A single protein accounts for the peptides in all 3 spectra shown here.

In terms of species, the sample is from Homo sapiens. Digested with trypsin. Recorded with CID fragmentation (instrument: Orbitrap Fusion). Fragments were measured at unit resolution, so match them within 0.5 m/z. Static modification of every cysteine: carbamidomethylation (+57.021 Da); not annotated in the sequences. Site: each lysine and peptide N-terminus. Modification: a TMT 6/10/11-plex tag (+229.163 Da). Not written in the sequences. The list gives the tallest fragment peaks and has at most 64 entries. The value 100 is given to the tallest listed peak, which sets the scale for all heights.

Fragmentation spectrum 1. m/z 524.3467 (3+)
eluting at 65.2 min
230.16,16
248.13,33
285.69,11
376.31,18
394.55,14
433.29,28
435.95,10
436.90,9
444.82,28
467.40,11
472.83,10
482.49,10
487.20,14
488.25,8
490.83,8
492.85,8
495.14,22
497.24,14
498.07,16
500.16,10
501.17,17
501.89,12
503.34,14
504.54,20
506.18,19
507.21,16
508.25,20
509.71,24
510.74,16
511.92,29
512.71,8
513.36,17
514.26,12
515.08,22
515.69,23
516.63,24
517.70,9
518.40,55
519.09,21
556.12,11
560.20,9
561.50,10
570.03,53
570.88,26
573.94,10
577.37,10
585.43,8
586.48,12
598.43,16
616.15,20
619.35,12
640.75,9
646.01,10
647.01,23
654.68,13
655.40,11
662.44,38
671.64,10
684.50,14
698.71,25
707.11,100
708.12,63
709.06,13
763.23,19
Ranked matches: {"KLSTIHGK": 0.99}
Assignments: parent-H2O 3+ at 518.40 | b6 2+ at 570.03 | b4 2+ at 444.82 | y2 at 433.29 | y1 at 376.31 | b7 2+ at 598.43

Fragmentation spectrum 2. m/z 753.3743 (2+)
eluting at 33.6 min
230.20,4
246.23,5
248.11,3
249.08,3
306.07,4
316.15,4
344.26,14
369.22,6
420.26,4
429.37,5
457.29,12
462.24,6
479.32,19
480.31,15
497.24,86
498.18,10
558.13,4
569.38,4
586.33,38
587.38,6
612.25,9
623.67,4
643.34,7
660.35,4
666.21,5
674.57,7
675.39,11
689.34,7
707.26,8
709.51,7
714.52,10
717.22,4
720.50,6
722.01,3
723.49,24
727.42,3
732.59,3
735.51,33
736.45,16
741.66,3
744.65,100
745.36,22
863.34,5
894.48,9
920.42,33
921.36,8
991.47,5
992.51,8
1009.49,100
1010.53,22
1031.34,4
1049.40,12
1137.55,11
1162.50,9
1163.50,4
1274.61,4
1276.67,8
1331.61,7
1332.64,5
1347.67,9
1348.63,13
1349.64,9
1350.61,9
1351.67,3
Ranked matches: {"NLEGNHDQHGR": 0.99}
Assignments: parent-H2O 2+ at 744.65 | b7 at 1009.49 | y4 at 497.24 | b3 at 586.33 | y8 at 920.42 | parent-NH3 2+ at 745.36 | b7 iso1 at 1010.53 | y4-H2O at 479.32 | b1 at 344.26 | y9 at 1049.40 | b2 at 457.29 | b8 at 1137.55 | y4 iso1 at 498.18 | y10 at 1162.50 | y5 at 612.25 | b6 at 894.48 | y8 iso1 at 921.36 | b7-NH3 at 992.51 | b10 at 1331.61 | b4 at 643.34 | b3 iso1 at 587.38 | y3 at 369.22 | a2 at 429.37 | b10 iso1 at 1332.64 | b7-H2O at 991.47 | y7 at 863.34 | b3-NH3 at 569.38 | y10 iso1 at 1163.50 | y9-H2O at 1031.34 | b9 at 1274.61 | a1 at 316.15

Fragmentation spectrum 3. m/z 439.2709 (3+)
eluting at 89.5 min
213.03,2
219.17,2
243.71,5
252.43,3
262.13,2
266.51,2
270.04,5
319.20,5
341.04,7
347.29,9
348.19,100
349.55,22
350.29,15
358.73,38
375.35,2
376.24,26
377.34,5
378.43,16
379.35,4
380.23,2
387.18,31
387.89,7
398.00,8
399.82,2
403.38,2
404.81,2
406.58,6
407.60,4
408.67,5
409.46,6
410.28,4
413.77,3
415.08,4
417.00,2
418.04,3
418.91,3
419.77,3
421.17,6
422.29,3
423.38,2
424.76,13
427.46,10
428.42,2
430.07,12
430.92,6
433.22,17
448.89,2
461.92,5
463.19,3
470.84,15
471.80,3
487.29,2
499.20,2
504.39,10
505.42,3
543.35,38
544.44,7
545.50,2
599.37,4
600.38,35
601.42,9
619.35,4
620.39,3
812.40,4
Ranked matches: {"SLIGPDQK": 0.99}
Assignments: y4 2+ at 358.73 | b3 at 543.35 | b4 at 600.38 | y5 2+ at 387.18 | y1 at 376.24 | b5 2+ or y4-H2O 2+ at 349.55 | parent-H2O 3+ at 433.22 | y5-H2O 2+ at 378.43 | b7 2+ at 470.84 | y2 at 504.39 | b4 iso1 at 601.42 | b6-H2O 2+ at 398.00 | b3 iso1 at 544.44 | y1 iso1 at 377.34 | b6 at 812.40 | y3 at 619.35 | y2 iso1 at 505.42

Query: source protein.
Dedicator of cytokinesis protein 7 (DOCK7, Q96N67).